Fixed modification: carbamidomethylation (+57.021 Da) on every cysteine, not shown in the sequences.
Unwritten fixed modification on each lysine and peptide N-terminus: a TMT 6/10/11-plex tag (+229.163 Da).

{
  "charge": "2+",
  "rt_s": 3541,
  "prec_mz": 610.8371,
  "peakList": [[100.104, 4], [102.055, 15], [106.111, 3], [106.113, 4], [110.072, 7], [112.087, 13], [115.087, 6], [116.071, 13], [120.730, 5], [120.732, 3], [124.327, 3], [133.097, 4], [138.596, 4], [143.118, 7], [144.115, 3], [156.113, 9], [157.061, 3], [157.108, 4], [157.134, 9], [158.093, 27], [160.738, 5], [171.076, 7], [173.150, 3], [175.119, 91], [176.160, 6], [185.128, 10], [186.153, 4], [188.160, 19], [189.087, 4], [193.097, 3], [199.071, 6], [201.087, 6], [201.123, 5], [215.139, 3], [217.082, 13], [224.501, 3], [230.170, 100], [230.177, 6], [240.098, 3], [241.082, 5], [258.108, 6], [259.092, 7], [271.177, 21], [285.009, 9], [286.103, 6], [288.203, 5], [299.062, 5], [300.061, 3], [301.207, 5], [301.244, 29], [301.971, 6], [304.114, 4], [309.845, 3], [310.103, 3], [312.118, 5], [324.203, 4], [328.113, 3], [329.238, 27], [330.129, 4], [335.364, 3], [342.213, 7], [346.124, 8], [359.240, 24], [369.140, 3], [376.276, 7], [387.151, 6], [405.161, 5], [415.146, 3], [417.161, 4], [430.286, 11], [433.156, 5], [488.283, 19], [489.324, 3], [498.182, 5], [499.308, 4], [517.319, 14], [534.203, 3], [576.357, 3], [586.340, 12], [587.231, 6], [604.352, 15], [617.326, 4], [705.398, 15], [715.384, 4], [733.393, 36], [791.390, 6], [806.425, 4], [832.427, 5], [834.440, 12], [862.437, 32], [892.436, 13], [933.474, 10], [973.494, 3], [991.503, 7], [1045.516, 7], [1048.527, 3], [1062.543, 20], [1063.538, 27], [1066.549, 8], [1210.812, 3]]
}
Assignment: VTSSEEALR (confidence 99%)
Molecular formula: C48[13C]4H90N13[15N]O19
Mass error: -1.2 ppm
Backbone bonds with an ion: 8 of 8
Precursor neutral mass: 1219.660 Da
Peptide ends: one end was not made by the enzyme
Assignments: 102.055 imm E; 112.087 imm R-17; 157.108 y1-18; 157.134 int(AL-28); 158.093 y1-17; 171.076 int(TS-18); 175.119 y1; 185.128 int(AL); 189.087 int(TS); 199.071 int(SE-18); 201.087 int(EA); 217.082 int(SE); 230.170 tag ion; 241.082 int(EE-18); 259.092 int(EE); 271.177 y2-17; 286.103 int(SSE-18); 288.203 y2; 301.244 a1; 304.114 int(SSE); 312.118 int(EEA-18); 328.113 int(SEE-18); 329.238 b1; 330.129 int(EEA); 342.213 y3-17; 346.124 int(SEE); 359.240 y3; 405.161 int(TSSE); 417.161 int(SEEA); 430.286 b2; 433.156 int(SSEE); 488.283 y4; 489.324 a3; 499.308 b3-18; 517.319 b3; 576.357 a4; 586.340 b4-18; 604.352 b4; 617.326 y5; 705.398 a5; 715.384 b5-18; 733.393 b5; 791.390 y7; 834.440 a6; 862.437 b6; 892.436 y8; 933.474 b7

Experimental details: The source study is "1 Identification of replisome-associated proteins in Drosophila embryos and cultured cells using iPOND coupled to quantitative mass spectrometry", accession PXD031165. The sample was prepared from Drosophila melanogaster. The digesting enzyme was trypsin. Acquired with HCD fragmentation.